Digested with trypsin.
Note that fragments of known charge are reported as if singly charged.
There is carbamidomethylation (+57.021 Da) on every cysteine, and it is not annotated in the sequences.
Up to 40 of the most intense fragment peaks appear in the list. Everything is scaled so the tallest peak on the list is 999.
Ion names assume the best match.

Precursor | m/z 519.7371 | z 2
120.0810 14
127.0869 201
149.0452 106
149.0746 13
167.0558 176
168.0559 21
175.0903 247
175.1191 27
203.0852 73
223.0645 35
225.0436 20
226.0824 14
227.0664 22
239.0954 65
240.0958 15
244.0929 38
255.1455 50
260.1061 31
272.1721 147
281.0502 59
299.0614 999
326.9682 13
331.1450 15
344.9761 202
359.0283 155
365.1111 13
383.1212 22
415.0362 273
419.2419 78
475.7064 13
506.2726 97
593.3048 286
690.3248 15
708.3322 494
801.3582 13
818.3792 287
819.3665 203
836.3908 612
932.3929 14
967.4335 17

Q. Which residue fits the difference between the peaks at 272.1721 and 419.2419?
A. The residue matching the gap of 147.0698 is phenylalanine (F), residue mass 147.0684.

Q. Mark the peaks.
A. {"y7": 836.39, "y6": 708.33, "y7-H2O": 818.38, "y5": 593.30, "a2": 175.09, "y7-NH3": 819.37, "y2": 272.17, "y4": 506.27, "y3": 419.24, "b2": 203.09, "y2-NH3": 255.15, "int(QD)": 244.09, "int(MQ)": 260.11, "y1": 175.12, "y8": 967.43, "b3": 331.15, "y6-H2O": 690.32, "imm. F": 120.08, "y8-NH3^2": 475.71}

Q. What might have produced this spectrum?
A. AMQDSSFPR
Match probability: 99%

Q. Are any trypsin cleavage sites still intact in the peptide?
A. No.